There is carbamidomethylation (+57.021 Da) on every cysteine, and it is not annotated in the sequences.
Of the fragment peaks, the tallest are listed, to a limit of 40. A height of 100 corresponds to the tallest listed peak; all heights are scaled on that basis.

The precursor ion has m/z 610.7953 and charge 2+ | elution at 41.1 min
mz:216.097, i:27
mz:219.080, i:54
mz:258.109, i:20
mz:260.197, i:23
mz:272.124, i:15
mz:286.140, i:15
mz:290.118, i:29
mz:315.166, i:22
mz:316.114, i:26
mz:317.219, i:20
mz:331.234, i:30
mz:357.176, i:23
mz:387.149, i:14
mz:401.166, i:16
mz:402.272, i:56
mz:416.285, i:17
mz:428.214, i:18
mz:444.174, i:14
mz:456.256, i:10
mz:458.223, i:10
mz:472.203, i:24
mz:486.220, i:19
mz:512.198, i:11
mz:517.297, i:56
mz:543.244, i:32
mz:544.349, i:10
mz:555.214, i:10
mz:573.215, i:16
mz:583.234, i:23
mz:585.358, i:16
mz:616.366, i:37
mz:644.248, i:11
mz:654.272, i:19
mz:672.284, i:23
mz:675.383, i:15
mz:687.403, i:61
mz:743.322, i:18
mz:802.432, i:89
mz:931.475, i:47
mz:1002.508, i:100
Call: SMAEDAVDAAIK, probability 0.99
Modified residues: none
Molecular formula: C50H85N13O20S
Calculated mass: 1219.5755 Da
Precursor mass error: +0.5 ppm
Share of listed intensity explained: 64%
Bond coverage: 9 of 11
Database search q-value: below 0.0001
Protein: Glycerol-3-phosphate dehydrogenase SDP6, mitochondrial (SDP6, Q9SS48)
Taxon: Arabidopsis thaliana
Order not shown by the fragments: S1-M2, I11-K12
Peak identities: 219.08 = b2+, 258.11 = int(DAA), 260.20 = y2+, 286.14 = int(DAV), 290.12 = b3+, 316.11 = int(AED), 331.23 = y3+, 357.18 = int(AVDA), 387.15 = int(AEDA), 401.17 = int(DAVD), 402.27 = y4+, 517.30 = y5+, 616.37 = y6+, 687.40 = y7+, 802.43 = y8+, 931.48 = y9+, 1002.51 = y10+

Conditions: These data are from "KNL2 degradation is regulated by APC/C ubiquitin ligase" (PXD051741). Derived from Arabidopsis thaliana. Sample details: extract: IgG bead affinity purification, in-gel tryptic digest. Proteins were proteolysed with trypsin. Which instrument? maXis.